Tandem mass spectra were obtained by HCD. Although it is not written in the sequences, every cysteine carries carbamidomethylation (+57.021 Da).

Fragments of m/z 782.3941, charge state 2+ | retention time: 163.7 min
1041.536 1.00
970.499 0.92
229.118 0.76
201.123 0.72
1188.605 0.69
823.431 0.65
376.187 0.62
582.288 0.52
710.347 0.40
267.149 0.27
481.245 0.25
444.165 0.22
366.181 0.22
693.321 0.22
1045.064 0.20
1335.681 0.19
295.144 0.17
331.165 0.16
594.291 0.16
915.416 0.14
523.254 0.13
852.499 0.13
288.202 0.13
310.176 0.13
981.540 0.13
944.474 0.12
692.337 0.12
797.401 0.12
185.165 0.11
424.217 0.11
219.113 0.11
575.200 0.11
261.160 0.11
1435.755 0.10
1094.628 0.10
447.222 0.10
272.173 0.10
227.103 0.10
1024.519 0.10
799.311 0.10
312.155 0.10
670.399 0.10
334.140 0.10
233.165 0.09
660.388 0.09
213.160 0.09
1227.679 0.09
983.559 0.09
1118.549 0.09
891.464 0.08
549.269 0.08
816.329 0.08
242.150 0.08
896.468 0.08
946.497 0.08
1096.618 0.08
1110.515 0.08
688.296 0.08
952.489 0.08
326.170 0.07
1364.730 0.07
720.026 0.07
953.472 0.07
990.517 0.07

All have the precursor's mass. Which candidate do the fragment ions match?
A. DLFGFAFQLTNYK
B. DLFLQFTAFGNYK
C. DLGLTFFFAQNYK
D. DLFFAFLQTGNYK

D = DLFFAFLQTGNYK. A count of matched b and y ions gives 6 for A, 7 for B, 4 for C and 14 for D.

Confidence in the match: 99%
Identified fragments: 310.176 y2, 424.217 y3, 481.245 y4, 582.288 y5, 710.347 y6, 823.431 y7, 970.499 y8, 1041.536 y9, 1188.605 y10, 1335.681 y11, 229.118 b2, 376.187 b3, 523.254 b4, 594.291 b5, 692.337 y6-H2O, 693.321 y6-NH3, 952.489 y8-H2O, 953.472 y8-NH3, 1024.519 y9-NH3, 201.123 a2, 219.113 internal FA, 233.165 internal LF-CO, 242.150 internal LQ, 261.160 internal LF, 267.149 internal FF-CO, 295.144 internal FF, 366.181 internal FFA